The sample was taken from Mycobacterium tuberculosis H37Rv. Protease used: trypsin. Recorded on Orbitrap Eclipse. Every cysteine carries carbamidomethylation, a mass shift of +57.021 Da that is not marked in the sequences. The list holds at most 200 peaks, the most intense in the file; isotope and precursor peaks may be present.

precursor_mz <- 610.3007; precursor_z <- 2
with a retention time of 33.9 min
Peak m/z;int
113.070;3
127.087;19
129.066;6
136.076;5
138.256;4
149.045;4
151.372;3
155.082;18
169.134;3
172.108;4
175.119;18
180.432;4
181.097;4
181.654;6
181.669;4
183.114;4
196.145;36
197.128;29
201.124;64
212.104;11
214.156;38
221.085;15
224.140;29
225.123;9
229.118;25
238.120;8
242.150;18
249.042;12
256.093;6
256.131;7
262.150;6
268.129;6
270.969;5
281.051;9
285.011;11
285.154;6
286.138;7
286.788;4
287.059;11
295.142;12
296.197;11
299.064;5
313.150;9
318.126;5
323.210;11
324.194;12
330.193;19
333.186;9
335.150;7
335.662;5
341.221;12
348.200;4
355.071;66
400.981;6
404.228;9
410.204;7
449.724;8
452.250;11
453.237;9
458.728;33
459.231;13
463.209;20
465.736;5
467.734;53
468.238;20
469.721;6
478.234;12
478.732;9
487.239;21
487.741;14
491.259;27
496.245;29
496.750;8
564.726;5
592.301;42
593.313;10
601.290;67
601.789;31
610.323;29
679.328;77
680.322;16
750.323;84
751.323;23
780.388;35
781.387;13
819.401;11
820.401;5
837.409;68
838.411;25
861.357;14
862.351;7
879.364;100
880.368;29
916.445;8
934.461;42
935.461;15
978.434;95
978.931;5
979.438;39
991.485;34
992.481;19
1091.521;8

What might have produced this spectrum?
DLGPGTSTSAASR - confident, 99%

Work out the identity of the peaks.
y1: 175.119
y2: 262.150
y3: 333.186
y4: 404.228
y5: 491.259
y6: 592.301
y7: 679.328
y8: 780.388
y9: 837.409
y10: 934.461
y10++: 467.734
y11: 991.485
y11++: 496.245
b2: 229.118
b3: 286.138
y9-H2O: 819.401
y9-H2O++: 410.204
y10-H2O: 916.445
y10-H2O++: 458.728
y11-H2O++: 487.239
b3-H2O: 268.129
a2: 201.124
precursor-H2O++: 601.290
GP-CO internal: 127.087
GP internal: 155.082
GPG internal: 212.104
PGT-H2O internal: 238.120
PGT internal: 256.131
GPGT internal: 313.150
y10-H2O++ iso1: 459.231
y10++ iso1: 468.238
y11-H2O++ iso1: 487.741
y11++ iso1: 496.750
precursor-H2O++ iso1: 601.789
y8 iso1: 781.387
y9-H2O iso1: 820.401
y9 iso1: 838.411
y10 iso1: 935.461
y11 iso1: 992.481
Likely co-fragmented peptide: QLVEASEQCR (2+, m/z 610.29): b2 242.150, y2 335.150, b3 341.221, y3 463.209, y6 750.323, y7 879.364, y8 978.434, y9 1091.521